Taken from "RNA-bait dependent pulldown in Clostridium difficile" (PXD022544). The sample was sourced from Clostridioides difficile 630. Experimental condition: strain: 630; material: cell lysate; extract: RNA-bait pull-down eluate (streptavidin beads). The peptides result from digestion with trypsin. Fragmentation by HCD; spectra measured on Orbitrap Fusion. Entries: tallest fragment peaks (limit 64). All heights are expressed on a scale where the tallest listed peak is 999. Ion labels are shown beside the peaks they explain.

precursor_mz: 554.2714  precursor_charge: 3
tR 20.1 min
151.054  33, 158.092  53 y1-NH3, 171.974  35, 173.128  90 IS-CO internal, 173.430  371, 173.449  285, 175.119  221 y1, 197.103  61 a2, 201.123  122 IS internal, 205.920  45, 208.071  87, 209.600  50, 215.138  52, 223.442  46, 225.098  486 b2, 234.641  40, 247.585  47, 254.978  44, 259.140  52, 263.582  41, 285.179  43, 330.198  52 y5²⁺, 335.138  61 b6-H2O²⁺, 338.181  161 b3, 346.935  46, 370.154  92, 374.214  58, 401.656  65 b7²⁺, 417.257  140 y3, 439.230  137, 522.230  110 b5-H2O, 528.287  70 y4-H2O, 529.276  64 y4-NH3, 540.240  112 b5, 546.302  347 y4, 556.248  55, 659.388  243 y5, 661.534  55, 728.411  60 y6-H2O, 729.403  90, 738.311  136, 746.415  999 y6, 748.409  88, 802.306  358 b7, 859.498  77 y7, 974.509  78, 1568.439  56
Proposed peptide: SHIDSM[Oxidation]DISIENKR
Match confidence: 99%
Modifications: oxidation on M6
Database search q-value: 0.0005
Neutral mass: 1659.792 Da
Order not shown by the fragments: S1-H2, D4-S5, M6-D7, N12-K13